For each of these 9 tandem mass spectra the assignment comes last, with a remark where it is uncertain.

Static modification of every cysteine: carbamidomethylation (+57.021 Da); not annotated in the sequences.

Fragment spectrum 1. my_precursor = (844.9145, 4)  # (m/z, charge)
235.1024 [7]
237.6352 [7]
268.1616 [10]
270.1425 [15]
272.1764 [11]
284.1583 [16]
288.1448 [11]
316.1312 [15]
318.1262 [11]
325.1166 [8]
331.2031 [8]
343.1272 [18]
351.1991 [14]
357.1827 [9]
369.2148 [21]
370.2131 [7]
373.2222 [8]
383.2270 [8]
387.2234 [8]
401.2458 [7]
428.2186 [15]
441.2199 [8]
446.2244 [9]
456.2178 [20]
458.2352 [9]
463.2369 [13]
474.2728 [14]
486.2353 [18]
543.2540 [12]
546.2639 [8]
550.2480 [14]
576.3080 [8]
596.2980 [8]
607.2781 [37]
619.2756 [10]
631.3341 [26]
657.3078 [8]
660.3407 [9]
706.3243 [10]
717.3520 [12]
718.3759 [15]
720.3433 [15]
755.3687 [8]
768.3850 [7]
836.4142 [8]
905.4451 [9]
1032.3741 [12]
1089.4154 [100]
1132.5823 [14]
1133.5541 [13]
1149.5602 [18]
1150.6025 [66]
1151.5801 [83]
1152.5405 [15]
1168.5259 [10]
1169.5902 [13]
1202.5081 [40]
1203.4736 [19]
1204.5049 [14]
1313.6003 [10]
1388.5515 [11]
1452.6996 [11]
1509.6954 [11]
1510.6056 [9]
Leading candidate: QSSGLYSLSSVVSVTSSSQ[-17.0265]PVTCNVAHPATNTK (25%) / Q[-17.0265]SSGLYSLSSVVSVTSSSQPVTCNVAHPATNTK (5%)
Peak identities (top candidate): b4-NH3 (343.13), y4-NH3 (446.22), b5-NH3 (456.22), y4 (463.24), b6-NH3 (619.28), y6 (631.33), y12²⁺ (657.31), y14²⁺ (755.37), y7 (768.39), b8 (836.41), b9-H2O (905.45), y12 (1313.60), y28²⁺ (1452.70)

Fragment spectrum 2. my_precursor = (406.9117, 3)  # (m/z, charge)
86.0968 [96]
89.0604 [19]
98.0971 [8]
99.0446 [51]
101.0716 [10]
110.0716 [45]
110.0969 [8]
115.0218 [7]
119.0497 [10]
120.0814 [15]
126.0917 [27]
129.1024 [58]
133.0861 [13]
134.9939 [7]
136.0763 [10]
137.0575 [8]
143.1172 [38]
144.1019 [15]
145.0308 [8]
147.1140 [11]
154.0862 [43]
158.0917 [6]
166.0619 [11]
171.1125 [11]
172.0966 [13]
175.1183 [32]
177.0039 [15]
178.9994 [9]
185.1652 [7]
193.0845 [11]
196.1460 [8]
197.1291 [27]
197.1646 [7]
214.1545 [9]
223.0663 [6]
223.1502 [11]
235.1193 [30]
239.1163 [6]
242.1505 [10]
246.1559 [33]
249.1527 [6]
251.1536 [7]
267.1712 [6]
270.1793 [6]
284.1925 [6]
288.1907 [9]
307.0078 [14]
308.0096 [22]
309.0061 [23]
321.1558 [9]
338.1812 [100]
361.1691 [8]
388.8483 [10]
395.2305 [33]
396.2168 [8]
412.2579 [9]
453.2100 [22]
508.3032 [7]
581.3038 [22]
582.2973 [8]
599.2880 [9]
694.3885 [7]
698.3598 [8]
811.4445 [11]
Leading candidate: [+42.0106]-KLQLIKDYR (75%)
Peak identities: imm(L/I) (86.10), imm(Q) (101.07), imm(Y) (136.08), a1 (143.12), y1-NH3 (158.09), b1 (171.11), y1 (175.12), b2-NH3 (267.17), b2 (284.19), y2-NH3 (321.16), y2 (338.18), b3-NH3 (395.23), b3 (412.26), y3 (453.21), y4 (581.30), y5 (694.39)

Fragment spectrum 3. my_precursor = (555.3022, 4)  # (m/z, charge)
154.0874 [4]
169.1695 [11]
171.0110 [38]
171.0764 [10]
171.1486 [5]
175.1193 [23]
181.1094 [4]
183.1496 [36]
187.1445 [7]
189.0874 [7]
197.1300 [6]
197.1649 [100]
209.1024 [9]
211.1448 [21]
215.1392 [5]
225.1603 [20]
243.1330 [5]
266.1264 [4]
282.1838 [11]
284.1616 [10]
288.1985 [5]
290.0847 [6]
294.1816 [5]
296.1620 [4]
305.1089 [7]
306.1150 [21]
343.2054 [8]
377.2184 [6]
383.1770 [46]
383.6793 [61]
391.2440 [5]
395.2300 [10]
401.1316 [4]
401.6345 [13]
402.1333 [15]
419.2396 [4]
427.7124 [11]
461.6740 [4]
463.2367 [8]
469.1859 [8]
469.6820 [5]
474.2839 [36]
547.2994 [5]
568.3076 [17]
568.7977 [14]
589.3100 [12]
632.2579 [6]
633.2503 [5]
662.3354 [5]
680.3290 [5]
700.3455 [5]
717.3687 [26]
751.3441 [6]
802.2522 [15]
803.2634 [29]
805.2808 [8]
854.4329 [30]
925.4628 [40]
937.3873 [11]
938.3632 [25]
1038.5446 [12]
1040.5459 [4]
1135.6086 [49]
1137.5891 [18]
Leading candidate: no confident match

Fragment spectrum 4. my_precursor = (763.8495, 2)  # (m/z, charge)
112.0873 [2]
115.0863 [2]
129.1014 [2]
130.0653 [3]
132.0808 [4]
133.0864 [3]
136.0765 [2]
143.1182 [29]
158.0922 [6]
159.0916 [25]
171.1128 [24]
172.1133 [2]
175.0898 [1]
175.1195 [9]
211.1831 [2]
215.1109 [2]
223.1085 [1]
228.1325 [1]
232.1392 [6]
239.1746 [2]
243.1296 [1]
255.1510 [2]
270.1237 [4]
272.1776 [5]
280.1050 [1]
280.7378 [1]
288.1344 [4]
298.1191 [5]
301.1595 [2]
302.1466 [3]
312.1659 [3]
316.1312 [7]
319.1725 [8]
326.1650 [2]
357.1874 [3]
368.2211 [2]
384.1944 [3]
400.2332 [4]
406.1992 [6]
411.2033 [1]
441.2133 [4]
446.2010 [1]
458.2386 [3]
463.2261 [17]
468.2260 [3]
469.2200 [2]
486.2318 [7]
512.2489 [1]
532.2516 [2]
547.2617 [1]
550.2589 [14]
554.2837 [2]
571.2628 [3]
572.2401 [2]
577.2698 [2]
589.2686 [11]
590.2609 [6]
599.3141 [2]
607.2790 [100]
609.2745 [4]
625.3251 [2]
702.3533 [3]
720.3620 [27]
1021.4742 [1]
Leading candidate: EN[+0.9840]GVFEEISNSSGR selected as M+1 (50%) / ENGVFEEISNSSGR selected as M+2 (40%)
Protein match: Neuroplastin (Nptn, P97300)
Location: 274-287
Peak identities (top candidate): imm(R-NH3) (112.09), y1-NH3 (158.09), y1 (175.12), y2-NH3 (215.11), y2 (232.14), y3-H2O (301.16), y3-NH3 (302.15), y3 (319.17), y4 (406.20), y6-H2O (589.27), y6-NH3 (590.26), y6 (607.28), y7-H2O (702.35), y7 (720.36)

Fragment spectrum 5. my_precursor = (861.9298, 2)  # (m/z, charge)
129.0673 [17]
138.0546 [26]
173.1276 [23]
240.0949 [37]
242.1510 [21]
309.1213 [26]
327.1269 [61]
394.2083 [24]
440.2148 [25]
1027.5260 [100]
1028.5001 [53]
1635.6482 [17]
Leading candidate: QQ[-17.0265]SLQQPLSQNQQGR (15%) / Q[-17.0265]QSLQQPLSQNQQGR (15%)
Peak identities (top candidate): b2 (240.09), internal-LQ (242.15), b3-H2O (309.12), b3 (327.13), b4 (440.21), y9 (1027.53)

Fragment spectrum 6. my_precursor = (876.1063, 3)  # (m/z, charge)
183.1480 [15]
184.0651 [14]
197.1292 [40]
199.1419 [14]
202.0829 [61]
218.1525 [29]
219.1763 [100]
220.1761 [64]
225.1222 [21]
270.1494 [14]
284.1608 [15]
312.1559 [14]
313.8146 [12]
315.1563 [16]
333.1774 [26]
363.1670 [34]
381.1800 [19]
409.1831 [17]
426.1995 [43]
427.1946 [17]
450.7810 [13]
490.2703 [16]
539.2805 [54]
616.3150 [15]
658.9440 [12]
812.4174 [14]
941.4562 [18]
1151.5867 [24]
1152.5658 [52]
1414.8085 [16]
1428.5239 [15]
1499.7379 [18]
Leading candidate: QISNLQQSISDAEQ[-17.0265]RGENALKDAK (10%) / QISNLQQSISDAEQRGEN[-17.0265]ALKDAK (10%) / QISNLQQ[-17.0265]SISDAEQRGENALKDAK (5%) / QISNLQ[-17.0265]QSISDAEQRGENALKDAK (5%)
Peak identities (top candidate): y2 (218.15), b2-NH3 (225.12), b3-NH3 (312.16), y3 (333.18), b4-NH3 (426.20), b5-NH3 (539.28), b7 (812.42)

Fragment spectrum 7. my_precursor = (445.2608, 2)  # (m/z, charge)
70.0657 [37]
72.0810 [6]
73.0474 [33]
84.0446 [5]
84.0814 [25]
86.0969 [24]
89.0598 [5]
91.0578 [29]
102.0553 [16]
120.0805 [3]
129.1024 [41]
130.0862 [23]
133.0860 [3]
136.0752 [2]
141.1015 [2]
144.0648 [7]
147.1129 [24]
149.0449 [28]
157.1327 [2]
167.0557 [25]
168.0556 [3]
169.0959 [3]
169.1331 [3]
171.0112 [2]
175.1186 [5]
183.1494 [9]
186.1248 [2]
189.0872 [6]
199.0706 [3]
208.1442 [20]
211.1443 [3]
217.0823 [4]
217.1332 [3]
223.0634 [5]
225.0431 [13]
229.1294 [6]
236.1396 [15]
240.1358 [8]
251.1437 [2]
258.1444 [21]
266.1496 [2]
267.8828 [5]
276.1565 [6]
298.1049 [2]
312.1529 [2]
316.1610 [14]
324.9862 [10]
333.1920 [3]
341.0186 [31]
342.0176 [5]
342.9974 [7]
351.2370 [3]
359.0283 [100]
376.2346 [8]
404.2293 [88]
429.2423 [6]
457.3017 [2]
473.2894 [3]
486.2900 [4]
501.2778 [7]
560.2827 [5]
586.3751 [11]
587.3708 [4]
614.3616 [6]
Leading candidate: RTGVSLEK (30%)
Peak identities: imm(V) (72.08), imm(E-H2O) (84.04), imm(K-NH3) (84.08), imm(L/I) (86.10), imm(E) (102.06), y1-H2O (129.10), y1-NH3 (130.09), y1 (147.11), b5²⁺ (251.14), y2-H2O (258.14), y2 (276.16), b5 (501.28), b6 (614.36)

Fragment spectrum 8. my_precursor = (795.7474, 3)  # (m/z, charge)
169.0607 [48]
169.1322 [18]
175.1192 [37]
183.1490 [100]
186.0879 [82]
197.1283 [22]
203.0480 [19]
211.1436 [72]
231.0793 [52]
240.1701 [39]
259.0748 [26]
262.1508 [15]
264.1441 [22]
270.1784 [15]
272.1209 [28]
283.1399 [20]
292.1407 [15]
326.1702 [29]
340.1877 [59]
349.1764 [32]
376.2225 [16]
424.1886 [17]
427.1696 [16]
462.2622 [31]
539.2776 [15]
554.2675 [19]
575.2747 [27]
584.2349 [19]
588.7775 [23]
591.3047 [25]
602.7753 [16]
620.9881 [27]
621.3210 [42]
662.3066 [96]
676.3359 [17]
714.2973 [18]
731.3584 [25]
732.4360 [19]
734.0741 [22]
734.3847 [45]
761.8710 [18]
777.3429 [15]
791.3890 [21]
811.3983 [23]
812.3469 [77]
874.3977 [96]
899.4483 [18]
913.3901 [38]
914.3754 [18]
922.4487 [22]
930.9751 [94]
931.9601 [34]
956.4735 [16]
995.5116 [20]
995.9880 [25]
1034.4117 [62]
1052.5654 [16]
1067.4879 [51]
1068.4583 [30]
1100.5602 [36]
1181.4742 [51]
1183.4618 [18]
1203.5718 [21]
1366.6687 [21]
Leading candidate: GQPLEPK[+14.0157]VYTMGPPREELSSR (60%) / GQPLE[+14.0157]PKVYTMGPPREELSSR (25%)
Peak identities (top candidate): b2-NH3 (169.06), y1 (175.12), b2 (186.09), y2 (262.15), b3 (283.14), internal-PLE (340.19), y3 (349.18), y4 (462.26), y5 (591.30), b11-NH3²⁺ (621.32), internal-PK[+14.0157]VYTM (734.38), y13²⁺ (761.87), y14²⁺ (811.40), y16²⁺ (930.98), y8-NH3 (956.47), y17²⁺ (995.51), y9-H2O (1052.57), y19²⁺ (1100.56)

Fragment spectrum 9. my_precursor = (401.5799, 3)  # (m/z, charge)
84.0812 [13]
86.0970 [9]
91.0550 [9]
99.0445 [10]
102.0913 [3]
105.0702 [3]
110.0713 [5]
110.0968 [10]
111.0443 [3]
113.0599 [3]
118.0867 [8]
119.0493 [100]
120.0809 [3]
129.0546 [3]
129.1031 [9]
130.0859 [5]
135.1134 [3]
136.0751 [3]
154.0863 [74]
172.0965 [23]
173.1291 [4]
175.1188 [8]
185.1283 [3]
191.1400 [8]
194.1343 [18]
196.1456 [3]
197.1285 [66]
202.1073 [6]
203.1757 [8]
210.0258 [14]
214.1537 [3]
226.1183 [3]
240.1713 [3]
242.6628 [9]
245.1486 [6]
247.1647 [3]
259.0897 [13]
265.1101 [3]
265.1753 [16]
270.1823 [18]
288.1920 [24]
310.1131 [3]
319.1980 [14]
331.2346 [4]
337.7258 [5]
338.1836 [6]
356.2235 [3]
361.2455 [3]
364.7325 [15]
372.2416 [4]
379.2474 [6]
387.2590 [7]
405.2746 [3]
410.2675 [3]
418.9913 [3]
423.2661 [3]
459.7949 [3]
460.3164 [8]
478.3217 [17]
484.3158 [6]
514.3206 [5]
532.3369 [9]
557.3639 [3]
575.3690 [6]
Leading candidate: not identified

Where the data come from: The sample was obtained from Mus musculus. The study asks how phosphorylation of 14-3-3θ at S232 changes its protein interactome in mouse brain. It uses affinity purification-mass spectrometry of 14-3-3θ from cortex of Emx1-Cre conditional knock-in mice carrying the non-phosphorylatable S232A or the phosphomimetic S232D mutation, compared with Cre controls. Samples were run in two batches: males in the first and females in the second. Protease for the digest: trypsin. MS instrument: LTQ Orbitrap Velos | fragmentation: HCD.